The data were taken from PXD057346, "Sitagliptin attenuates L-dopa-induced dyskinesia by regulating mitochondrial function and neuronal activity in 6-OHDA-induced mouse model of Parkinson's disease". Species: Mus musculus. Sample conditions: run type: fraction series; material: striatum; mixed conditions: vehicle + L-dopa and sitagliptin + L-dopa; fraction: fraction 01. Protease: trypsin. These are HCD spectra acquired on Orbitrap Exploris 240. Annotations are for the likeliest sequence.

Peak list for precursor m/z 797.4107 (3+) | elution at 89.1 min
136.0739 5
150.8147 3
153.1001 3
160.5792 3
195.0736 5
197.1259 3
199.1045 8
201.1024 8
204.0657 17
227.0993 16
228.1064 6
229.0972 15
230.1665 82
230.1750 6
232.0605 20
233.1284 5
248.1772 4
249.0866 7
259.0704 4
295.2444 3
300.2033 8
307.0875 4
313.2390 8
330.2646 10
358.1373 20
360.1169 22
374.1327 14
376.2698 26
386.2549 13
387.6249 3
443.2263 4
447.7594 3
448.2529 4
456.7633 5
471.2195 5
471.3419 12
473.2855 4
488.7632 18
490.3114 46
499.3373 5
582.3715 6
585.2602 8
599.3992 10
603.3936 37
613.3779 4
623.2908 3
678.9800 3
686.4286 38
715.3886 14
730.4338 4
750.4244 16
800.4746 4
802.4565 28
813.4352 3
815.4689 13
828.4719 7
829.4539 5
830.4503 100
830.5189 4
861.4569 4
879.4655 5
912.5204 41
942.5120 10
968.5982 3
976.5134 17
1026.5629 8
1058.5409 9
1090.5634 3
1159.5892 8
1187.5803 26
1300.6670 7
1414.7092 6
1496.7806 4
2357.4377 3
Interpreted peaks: 230.1665 is intact tag | 358.1373 is internal PME | 374.1327 is internal PEM[+15.9949] | 376.2698 is y1 | 456.7633 is y6-64^2+ | 471.2195 is internal PMEI | 473.2855 is y2-17 | 488.7632 is y6^2+ | 490.3114 is y2 | 585.2602 is internal PMEIN | 603.3936 is y3 | 686.4286 is y4-64 | 750.4244 is y4 | 802.4565 is a4 | 815.4689 is y5-64 | 830.4503 is b4 | 861.4569 is y5-18 | 879.4655 is y5 | 912.5204 is y6-64 | 976.5134 is y6 | 1026.5629 is y7-64 | 1058.5409 is b6 | 1090.5634 is y7 | 1159.5892 is a7 | 1187.5803 is b7 | 1300.6670 is b8 | 1414.7092 is b9 | 1496.7806 is y11-64
Best candidate: [+229.1629]-MQLK[+100.0160]PMEINPEM[+15.9949]LNK[+229.1629] (very likely)
Modified residues: a TMT 6/10/11-plex tag on the N-terminus, succinylation on K4, oxidation on M12 and a TMT 6/10/11-plex tag on K15; Chemical formula: C98[13C]8H178N22[15N]2O31S3; Calculated monoisotopic mass: 2389.2461 Da; Precursor neutral mass: 2389.210 Da; Residues the ladder does not order: M1-K4, P5-M6